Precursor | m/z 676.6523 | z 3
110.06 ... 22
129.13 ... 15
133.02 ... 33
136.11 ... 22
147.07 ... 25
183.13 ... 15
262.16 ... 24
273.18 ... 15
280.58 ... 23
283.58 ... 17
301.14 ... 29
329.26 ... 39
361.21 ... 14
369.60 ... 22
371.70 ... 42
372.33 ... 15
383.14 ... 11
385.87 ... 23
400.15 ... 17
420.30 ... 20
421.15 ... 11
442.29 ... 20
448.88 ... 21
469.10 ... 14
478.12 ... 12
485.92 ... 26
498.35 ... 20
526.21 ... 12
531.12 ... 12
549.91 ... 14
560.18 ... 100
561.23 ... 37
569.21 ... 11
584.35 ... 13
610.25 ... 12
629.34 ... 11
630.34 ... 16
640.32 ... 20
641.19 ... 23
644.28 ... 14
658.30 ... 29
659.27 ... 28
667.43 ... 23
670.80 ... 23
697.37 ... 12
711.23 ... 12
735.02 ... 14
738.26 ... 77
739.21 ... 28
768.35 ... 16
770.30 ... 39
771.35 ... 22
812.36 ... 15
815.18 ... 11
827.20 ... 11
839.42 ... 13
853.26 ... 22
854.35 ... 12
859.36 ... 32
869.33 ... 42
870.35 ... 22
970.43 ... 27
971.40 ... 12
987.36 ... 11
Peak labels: 110.06: imm. H; 136.11: imm. Y; 147.07: y1; 273.18: a2; 280.58: b4^2+; 301.14: b2; 329.26: b5^2+; 361.21: y3; 385.87: b6^2+; 400.15: b3; 485.92: y9^2+; 498.35: y4; 549.91: y11^2+; 560.18: b4; 561.23: b4 13C; 569.21: y5; 670.80: precursor-18^3+; 697.37: y6; 735.02: y14^2+; 770.30: b6; 771.35: b6 13C; 812.36: y7; 815.18: y15^2+; 869.33: y8; 870.35: y8 13C; 970.43: y9; 971.40: y9 13C; 987.36: b8
Possible sequences:
* HYVC(cam)PLC(cam)GATGDQAHTLK, probability 99%
Modifications: carbamidomethylation on C4 and carbamidomethylation on C7; Elemental formula: C86H134N26O27S2; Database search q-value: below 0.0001; From protein: Nanos homolog 2 (Nanos2, P60322); Observed mass: 2026.935 Da

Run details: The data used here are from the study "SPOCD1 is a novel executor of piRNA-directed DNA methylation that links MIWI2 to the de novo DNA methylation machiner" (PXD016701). The biological source of the sample is Mus musculus. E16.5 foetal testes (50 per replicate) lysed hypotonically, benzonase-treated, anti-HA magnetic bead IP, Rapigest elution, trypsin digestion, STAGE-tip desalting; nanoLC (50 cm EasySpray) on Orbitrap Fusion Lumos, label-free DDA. Recorded for this sample: material: foetal testis; time: embryonic day 16.5; genotype: Spocd1 HA-tagged (Spocd1HA/+); treatment: benzonase; extract: anti-HA immunoprecipitation. The peptides come from proteins digested with trypsin. Mass spectrometer Orbitrap Fusion Lumos, fragmentation HCD. Fragment masses are of low resolution, good to about 0.5 m/z.